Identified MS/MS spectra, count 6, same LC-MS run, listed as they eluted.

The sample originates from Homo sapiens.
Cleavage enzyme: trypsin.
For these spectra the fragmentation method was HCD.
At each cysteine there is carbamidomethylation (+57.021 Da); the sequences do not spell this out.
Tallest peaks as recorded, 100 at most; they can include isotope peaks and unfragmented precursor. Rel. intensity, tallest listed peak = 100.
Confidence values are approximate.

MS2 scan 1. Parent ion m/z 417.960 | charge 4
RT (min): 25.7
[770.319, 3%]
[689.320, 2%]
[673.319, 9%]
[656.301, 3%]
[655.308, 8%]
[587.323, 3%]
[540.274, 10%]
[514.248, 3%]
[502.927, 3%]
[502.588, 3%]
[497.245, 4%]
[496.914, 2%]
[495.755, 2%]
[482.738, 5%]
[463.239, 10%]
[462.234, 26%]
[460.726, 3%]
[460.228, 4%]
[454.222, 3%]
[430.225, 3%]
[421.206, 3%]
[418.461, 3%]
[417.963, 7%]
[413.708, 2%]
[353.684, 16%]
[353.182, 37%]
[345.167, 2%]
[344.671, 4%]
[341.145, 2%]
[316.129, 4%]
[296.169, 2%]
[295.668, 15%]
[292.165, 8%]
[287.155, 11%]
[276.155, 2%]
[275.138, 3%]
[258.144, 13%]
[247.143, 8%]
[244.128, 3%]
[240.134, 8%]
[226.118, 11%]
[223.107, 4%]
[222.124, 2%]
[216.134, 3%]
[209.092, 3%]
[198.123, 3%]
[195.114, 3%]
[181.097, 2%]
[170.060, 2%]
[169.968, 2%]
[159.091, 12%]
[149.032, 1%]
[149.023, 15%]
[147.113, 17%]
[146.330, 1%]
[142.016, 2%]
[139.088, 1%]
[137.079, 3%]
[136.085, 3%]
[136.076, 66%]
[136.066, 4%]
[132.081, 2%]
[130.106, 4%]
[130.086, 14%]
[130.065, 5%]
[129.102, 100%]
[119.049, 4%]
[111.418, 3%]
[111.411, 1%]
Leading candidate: YKENSKVDDKWEK
Conf.: secure, 99%
Chemical formula: C74H113N19O25
Order not shown by the fragments: N4-K6, V7-D8
Peak identities: 129.102 [y1-H2O] | 136.076 [Imm-Y] | 353.182 [y5^2] | 462.234 [y3] | 147.113 [y1] | 353.684 [y5^2 isotope] | 295.668 [y4^2] | 130.086 [y1-NH3] | 258.144 [y2-H2O] | 159.091 [Imm-W] | 287.155 [y4-NH3^2] | 463.239 [y3 isotope] | 292.165 [b2] | 417.963 [p^4] | 130.065 [y2-NH3^2] | 482.738 [b8^2] | 316.129 [internal-WE] | 460.228 [y7^2] | 223.107 [y3-NH3^2] | 344.671 [y5-NH3^2] | 130.106 [y1-H2O isotope] | 460.726 [y7^2 isotope] | 198.123 [internal-SK-H2O] | 421.206 [b3] | 502.588 [y12^3] | 216.134 [internal-SK] | 137.079 [Imm-Y isotope] | 275.138 [b2-NH3] | 244.128 [internal-DK] | 430.225 [internal-SKVD] | 502.927 [y12^3 isotope] | 296.169 [y4^2 isotope] | 276.155 [y2] | 413.708 [p-NH3^4]

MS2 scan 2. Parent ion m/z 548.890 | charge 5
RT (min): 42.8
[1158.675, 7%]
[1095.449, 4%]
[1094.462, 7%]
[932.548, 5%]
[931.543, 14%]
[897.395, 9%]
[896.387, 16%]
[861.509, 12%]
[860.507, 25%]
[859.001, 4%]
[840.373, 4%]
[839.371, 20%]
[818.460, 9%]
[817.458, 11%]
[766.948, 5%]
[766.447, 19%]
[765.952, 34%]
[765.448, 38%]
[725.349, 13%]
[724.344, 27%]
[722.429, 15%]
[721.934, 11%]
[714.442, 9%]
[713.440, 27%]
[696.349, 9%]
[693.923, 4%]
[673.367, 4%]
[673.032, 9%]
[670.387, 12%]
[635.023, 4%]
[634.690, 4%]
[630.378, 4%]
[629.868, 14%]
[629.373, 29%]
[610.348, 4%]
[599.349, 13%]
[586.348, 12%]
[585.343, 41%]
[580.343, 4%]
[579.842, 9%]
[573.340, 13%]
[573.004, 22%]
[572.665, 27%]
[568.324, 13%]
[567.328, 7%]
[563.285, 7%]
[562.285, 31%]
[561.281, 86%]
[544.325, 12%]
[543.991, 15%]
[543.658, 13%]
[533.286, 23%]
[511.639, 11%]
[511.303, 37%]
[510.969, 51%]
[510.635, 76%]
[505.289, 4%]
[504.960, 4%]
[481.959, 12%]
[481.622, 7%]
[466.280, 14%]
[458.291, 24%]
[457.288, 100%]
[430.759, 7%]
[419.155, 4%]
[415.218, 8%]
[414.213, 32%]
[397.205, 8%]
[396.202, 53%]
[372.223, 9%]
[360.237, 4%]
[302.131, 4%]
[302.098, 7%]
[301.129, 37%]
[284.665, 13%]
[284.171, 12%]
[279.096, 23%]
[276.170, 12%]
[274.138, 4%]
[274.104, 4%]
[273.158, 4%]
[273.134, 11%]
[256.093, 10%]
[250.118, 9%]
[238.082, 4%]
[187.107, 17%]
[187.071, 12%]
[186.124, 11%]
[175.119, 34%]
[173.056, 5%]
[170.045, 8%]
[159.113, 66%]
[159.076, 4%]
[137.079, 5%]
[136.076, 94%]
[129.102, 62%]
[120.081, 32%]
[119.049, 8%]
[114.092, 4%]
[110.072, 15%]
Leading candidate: HYLFYDGESVSGKVNLAFKQPGKR
Conf.: secure, 99%
Chemical formula: C126H190N34O35
Order not shown by the fragments: H1-Y2, G12-K13, N15-L16, G22-K23
Peak identities: 457.288 [y4] | 136.076 [Imm-Y] | 561.281 [b4] | 510.635 [y14^3] | 159.113 [internal-SV-CO] | 396.202 [b3-H2O] | 510.969 [y14^3 isotope] | 585.343 [y5] | 765.448 [y14^2] | 511.303 [y14^3 2nd isotope] | 301.129 [b2] | 765.952 [y14^2 isotope] | 175.119 [y1] | 414.213 [b3] | 120.081 [Imm-F] | 562.285 [b4 isotope] | 629.373 [y11^2] | 713.440 [y6] | 572.665 [y16^3] | 724.344 [b5] | 860.507 [y7] | 458.291 [y4 isotope] | 279.096 [internal-YD] | 533.286 [a4] | 573.004 [y16^3 isotope] | 839.371 [b6] | 766.447 [y14^2 2nd isotope] | 187.107 [internal-SV] | 896.387 [b7] | 543.991 [y15^3 isotope] | 110.072 [Imm-H] | 931.543 [y8] | 466.280 [y8^2] | 568.324 [y5-NH3] | 573.340 [y16^3 2nd isotope] | 725.349 [b5 isotope] | 284.665 [y5-NH3^2] | 543.658 [y15^3] | 544.325 [y15^3 2nd isotope] | 586.348 [y5 isotope] | 276.170 [internal-FK] | 187.071 [internal-GE] | 861.509 [y7 isotope] | 721.934 [y13^2] | 511.639 [y14^3 3rd isotope] | 186.124 [internal-GK] | 273.134 [a2] | 256.093 [internal-GES-H2O] | 372.223 [internal-VSGK] | 696.349 [a5] | 673.032 [y19^3] | 579.842 [y10^2] | 714.442 [y6 isotope] | 897.395 [b7 isotope] | 415.218 [b3 isotope] | 397.205 [b3-H2O isotope] | 1158.675 [y10] | 430.759 [y7^2] | 1094.462 [b9-H2O] | 481.622 [y13^3] | 563.285 [b4 2nd isotope] | 302.098 [internal-DGE] | 932.548 [y8 isotope] | 173.056 [internal-DG] | 137.079 [Imm-Y isotope] | 766.948 [y14^2 3rd isotope] | 580.343 [y10^2 isotope] | 673.367 [y19^3 isotope] | 360.237 [y3] | 274.138 [internal-SVS] | 302.131 [b2 isotope] | 840.373 [b6 isotope] | 635.023 [y18^3 isotope] | 274.104 [internal-GES] | 159.076 [internal-GE-CO] | 634.690 [y18^3]

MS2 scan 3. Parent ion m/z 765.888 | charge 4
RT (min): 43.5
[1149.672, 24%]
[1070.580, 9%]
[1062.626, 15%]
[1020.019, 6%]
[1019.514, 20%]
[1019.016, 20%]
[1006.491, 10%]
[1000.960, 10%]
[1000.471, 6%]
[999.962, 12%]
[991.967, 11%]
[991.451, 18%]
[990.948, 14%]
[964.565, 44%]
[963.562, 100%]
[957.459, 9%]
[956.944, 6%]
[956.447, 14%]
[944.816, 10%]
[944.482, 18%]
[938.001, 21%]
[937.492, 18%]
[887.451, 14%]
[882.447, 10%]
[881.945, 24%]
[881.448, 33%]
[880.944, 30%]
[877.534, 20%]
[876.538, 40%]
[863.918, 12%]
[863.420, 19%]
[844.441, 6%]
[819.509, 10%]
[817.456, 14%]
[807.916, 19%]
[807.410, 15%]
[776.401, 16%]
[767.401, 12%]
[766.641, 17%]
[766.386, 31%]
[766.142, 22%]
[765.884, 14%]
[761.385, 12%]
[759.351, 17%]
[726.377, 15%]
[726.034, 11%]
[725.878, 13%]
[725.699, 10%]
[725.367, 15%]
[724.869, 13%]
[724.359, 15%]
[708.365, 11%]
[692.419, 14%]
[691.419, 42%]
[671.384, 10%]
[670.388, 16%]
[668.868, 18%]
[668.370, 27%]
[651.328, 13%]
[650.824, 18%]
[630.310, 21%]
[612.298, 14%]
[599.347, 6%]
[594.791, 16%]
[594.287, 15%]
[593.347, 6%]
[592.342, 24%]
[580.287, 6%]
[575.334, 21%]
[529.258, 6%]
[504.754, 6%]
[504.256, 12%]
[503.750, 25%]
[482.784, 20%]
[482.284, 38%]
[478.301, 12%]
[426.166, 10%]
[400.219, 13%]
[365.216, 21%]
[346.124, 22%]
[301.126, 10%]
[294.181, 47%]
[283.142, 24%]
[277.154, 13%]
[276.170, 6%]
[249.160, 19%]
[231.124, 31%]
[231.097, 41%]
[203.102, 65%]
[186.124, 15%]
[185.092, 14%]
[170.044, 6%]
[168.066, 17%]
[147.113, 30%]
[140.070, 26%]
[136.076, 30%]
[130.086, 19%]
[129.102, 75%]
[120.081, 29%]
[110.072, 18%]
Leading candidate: TEDGKVEKHYLFYDGESVSGKVNLAFK
Conf.: secure, 99%
Chemical formula: C139H210N34O44
Order not shown by the fragments: T1-E2, G4-V6, Y13-D14, G15-E16
Peak identities: 963.562 [y9] | 129.102 [y1-H2O] | 203.102 [a2] | 294.181 [y2] | 964.565 [y9 isotope] | 691.419 [y6] | 231.097 [b2] | 876.538 [y8] | 482.284 [y9^2] | 881.448 [y16^2 isotope] | 766.386 [p^4 2nd isotope] | 880.944 [y16^2] | 136.076 [Imm-Y] | 147.113 [y1] | 120.081 [Imm-F] | 668.370 [y13^2] | 503.750 [b9-H2O^2] | 592.342 [y5] | 1149.672 [y11] | 881.945 [y16^2 2nd isotope] | 346.124 [b3] | 766.142 [p^4 isotope] | 365.216 [y3] | 630.310 [b6] | 575.334 [y11^2] | 938.001 [y17^2 isotope] | 877.534 [y8 isotope] | 1019.016 [y18^2] | 482.784 [y9^2 isotope] | 1019.514 [y18^2 isotope] | 863.420 [b14^2] | 807.916 [y15^2 isotope] | 130.086 [y1-NH3] | 650.824 [b11^2] | 991.451 [b17-H2O^2 isotope] | 937.492 [y17^2] | 668.868 [y13^2 isotope] | 110.072 [Imm-H] | 766.641 [p^4 3rd isotope] | 759.351 [b7] | 594.791 [b10^2 isotope] | 724.359 [b12^2] | 807.410 [y15^2] | 186.124 [internal-GK] | 594.287 [b10^2] | 1062.626 [y10] | 887.451 [b8] | 990.948 [b17-H2O^2] | 956.447 [b16^2] | 692.419 [y6 isotope] | 612.298 [b6-H2O] | 765.884 [p^4] | 651.328 [b11^2 isotope] | 277.154 [y2-NH3] | 400.219 [internal-DGKV] | 478.301 [y4] | 504.256 [b9-H2O^2 isotope] | 999.962 [b17^2] | 761.385 [p-H2O^4] | 863.918 [b14^2 isotope] | 708.365 [y25^4] | 1006.491 [b9-H2O] | 819.509 [y7] | 882.447 [y16^2 3rd isotope] | 426.166 [internal-FYD] | 1020.019 [y18^2 2nd isotope] | 504.754 [b9-H2O^2 2nd isotope] | 593.347 [y5 isotope] | 1000.471 [b17^2 isotope] | 956.944 [b16^2 isotope] | 276.170 [y2-H2O]

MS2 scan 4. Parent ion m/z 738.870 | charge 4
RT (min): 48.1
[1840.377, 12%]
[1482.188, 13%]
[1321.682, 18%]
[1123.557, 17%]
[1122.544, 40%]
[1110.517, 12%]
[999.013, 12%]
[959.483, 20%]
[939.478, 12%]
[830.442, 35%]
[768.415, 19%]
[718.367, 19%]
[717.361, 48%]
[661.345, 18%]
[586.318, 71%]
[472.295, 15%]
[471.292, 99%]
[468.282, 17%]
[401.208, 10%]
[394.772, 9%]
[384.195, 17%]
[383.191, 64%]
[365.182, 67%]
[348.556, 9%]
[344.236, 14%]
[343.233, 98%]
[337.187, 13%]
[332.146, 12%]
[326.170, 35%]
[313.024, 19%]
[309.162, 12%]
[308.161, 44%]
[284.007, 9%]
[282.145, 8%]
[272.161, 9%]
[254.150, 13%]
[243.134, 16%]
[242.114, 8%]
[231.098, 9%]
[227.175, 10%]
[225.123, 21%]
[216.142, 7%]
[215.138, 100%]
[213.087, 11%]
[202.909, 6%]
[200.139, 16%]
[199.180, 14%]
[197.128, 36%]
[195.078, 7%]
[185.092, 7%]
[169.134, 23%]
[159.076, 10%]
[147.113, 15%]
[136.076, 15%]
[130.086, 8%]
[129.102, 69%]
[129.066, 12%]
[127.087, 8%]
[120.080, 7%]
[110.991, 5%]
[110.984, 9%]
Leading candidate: EITGIGPSTTTETETIAKYEIMDGAPVK
Conf.: probable, 90%
Chemical formula: C128H210N30O47S
Order not shown by the fragments: E1-I2, T3-G4, I5-E14, T15-I16, A17-K18, G24-A25, P26-V27
Peak identities: 215.138 [a2] | 471.292 [y5] | 343.233 [y3] | 586.318 [y6] | 129.102 [y1-H2O] | 383.191 [b4-H2O] | 717.361 [y7] | 1122.544 [y10] | 197.128 [internal-PV] | 326.170 [b3-H2O] | 830.442 [y8] | 169.134 [internal-PV-CO] | 225.123 [b2-H2O] | 959.483 [y9] | 768.415 [y14^2] | 718.367 [y7 isotope] | 661.345 [y12^2] | 1321.682 [y12] | 1123.557 [y10 isotope] | 384.195 [b4-H2O isotope] | 243.134 [b2] | 200.139 [internal-AK] | 147.113 [y1] | 136.076 [Imm-Y] | 472.295 [y5 isotope] | 344.236 [y3 isotope] | 254.150 [internal-ITG-H2O] | 939.478 [b10-H2O] | 332.146 [internal-TTE] | 129.066 [internal-GA] | 213.087 [internal-TE-H2O] | 159.076 [internal-TG] | 401.208 [b4] | 272.161 [internal-ITG] | 231.098 [internal-TE] | 130.086 [y1-NH3] | 242.114 [internal-GPS] | 216.142 [a2 isotope] | 185.092 [internal-PS]

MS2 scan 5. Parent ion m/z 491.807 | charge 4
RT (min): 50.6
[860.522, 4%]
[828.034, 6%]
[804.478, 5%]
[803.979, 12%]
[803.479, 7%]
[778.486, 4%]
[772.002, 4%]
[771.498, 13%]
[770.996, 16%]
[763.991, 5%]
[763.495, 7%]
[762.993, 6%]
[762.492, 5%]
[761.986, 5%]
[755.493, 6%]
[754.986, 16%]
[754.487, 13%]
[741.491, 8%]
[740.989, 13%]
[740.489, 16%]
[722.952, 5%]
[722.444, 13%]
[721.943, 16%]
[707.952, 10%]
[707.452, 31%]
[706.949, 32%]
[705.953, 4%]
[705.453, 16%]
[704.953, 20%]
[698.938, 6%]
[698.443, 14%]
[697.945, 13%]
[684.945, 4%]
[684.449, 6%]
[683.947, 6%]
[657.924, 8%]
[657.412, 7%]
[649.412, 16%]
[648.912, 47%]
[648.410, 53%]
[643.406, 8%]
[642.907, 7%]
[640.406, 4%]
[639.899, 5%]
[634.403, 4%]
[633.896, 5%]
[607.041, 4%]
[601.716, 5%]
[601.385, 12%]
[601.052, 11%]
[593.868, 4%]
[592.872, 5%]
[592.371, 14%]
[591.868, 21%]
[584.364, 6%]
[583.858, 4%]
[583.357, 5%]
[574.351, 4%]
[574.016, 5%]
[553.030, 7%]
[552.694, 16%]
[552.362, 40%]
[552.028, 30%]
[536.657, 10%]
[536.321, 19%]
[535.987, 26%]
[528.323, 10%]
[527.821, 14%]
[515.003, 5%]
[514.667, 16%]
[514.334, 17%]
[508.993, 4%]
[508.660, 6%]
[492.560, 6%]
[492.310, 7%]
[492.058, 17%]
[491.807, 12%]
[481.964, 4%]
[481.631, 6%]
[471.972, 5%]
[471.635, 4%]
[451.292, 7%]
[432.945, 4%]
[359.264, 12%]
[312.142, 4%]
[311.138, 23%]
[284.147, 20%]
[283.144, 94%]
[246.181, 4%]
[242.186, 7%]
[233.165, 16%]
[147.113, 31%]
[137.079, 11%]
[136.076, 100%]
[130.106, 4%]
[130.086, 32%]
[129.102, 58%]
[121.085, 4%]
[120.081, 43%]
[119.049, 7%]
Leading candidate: YFLKVTIVRRLTDLVK
Conf.: secure, 99%
Chemical formula: C93H158N24O22
Order not shown by the fragments: T6-D13
Peak identities: 136.076 [Imm-Y] | 283.144 [a2] | 129.102 [y1-H2O] | 648.410 [y11-H2O^2] | 648.912 [y11-H2O^2 isotope] | 120.081 [Imm-F] | 552.362 [y14^3 isotope] | 706.949 [y12^2] | 130.086 [y1-NH3] | 707.452 [y12^2 isotope] | 147.113 [y1] | 552.028 [y14^3] | 535.987 [b13^3] | 311.138 [b2] | 284.147 [a2 isotope] | 536.321 [b13^3 isotope] | 492.058 [p^4 isotope] | 514.334 [y13^3] | 770.996 [y13^2] | 552.694 [y14^3 2nd isotope] | 649.412 [y11-H2O^2 2nd isotope] | 514.667 [y13^3 isotope] | 698.443 [y12-NH3^2] | 771.498 [y13^2 isotope] | 697.945 [y12-H2O^2] | 601.385 [y15^3 isotope] | 803.979 [b13^2 isotope] | 491.807 [p^4] | 359.264 [y3] | 137.079 [Imm-Y isotope] | 601.052 [y15^3] | 536.657 [b13^3 2nd isotope] | 707.952 [y12^2 2nd isotope] | 763.495 [y13-NH3^2 2nd isotope] | 553.030 [y14^3 3rd isotope] | 492.310 [p^4 2nd isotope] | 803.479 [b13^2] | 657.412 [y11^2] | 242.186 [internal-LK] | 762.993 [y13-NH3^2 isotope] | 492.560 [p^4 3rd isotope] | 601.716 [y15^3 2nd isotope] | 763.991 [y13-NH3^2 3rd isotope] | 471.972 [y12^3 isotope] | 762.492 [y13-NH3^2] | 515.003 [y13^3 2nd isotope] | 804.478 [b13^2 2nd isotope] | 761.986 [y13-H2O^2] | 130.106 [y1-H2O isotope] | 312.142 [b2 isotope] | 471.635 [y12^3] | 772.002 [y13^2 2nd isotope] | 121.085 [Imm-F isotope] | 246.181 [y2]

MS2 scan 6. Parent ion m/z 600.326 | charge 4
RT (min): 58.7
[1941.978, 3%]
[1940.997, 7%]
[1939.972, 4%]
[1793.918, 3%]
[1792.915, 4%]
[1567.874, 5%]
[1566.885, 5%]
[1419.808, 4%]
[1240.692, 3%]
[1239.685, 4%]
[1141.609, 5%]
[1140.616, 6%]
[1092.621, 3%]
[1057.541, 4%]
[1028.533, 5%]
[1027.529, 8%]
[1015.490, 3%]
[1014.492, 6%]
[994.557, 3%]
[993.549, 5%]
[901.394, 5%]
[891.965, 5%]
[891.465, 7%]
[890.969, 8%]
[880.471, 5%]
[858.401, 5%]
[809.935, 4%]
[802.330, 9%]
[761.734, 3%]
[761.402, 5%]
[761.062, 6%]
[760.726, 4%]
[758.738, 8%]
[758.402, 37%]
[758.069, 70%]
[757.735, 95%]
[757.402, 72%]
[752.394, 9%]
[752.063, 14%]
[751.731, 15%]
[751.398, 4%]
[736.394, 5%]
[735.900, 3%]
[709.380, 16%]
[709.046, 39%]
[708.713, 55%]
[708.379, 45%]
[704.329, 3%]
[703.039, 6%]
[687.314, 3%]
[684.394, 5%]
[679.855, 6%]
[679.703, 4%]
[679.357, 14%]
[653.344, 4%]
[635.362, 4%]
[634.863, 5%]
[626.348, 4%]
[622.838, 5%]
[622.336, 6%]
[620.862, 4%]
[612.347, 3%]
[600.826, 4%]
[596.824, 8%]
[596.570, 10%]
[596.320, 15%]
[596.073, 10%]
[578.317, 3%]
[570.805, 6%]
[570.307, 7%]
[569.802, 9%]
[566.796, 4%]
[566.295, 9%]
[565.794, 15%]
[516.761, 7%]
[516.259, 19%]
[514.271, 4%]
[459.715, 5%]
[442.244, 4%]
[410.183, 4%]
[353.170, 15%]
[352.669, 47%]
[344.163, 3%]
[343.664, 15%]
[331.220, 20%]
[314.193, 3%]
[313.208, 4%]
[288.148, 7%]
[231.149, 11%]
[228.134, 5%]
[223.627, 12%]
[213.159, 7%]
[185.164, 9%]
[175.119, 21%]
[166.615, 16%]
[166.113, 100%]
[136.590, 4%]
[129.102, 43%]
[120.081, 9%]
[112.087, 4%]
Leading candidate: KFSVRYFLNLVLVDEEDRR
Conf.: secure, 99%
Chemical formula: C109H172N30O31
Order not shown by the fragments: S3-R5, Y6-F7
Peak identities: 166.113 [y2^2] | 757.735 [y18^3 isotope] | 757.402 [y18^3] | 758.069 [y18^3 2nd isotope] | 708.713 [y17^3 isotope] | 352.669 [y5^2] | 708.379 [y17^3] | 709.046 [y17^3 2nd isotope] | 758.402 [y18^3 3rd isotope] | 175.119 [y1] | 331.220 [y2] | 516.259 [y8^2] | 166.615 [y2^2 isotope] | 709.380 [y17^3 3rd isotope] | 565.794 [y9^2] | 353.170 [y5^2 isotope] | 596.320 [p-NH3^4 isotope] | 343.664 [y5-H2O^2] | 679.357 [y11^2] | 223.627 [y3^2] | 596.570 [p-NH3^4 2nd isotope] | 596.073 [p-NH3^4] | 566.295 [y9^2 isotope] | 120.081 [Imm-F] | 802.330 [y6-NH3] | 569.802 [b9-NH3^2] | 185.164 [internal-LV-CO] | 596.824 [p-NH3^4 3rd isotope] | 890.969 [y14^2] | 516.761 [y8^2 isotope] | 213.159 [internal-LV] | 288.148 [y4^2] | 570.307 [b9-NH3^2 isotope] | 891.465 [y14^2 isotope] | 1014.492 [y8-NH3] | 570.805 [b9-NH3^2 2nd isotope] | 679.855 [y11^2 isotope] | 622.336 [y10^2] | 634.863 [b10^2] | 901.394 [y7-NH3] | 622.838 [y10^2 isotope] | 228.134 [internal-LN] | 891.965 [y14^2 2nd isotope] | 459.715 [y7^2] | 684.394 [b11^2] | 626.348 [b10-NH3^2] | 566.796 [y9^2 2nd isotope] | 313.208 [y2-H2O] | 635.362 [b10^2 isotope] | 112.087 [Imm-R-NH3] | 410.183 [y6^2] | 704.329 [y5] | 735.900 [y12^2] | 344.163 [y5-H2O^2 isotope] | 1015.490 [y8-NH3 isotope] | 578.317 [b9^2] | 314.193 [y2-NH3]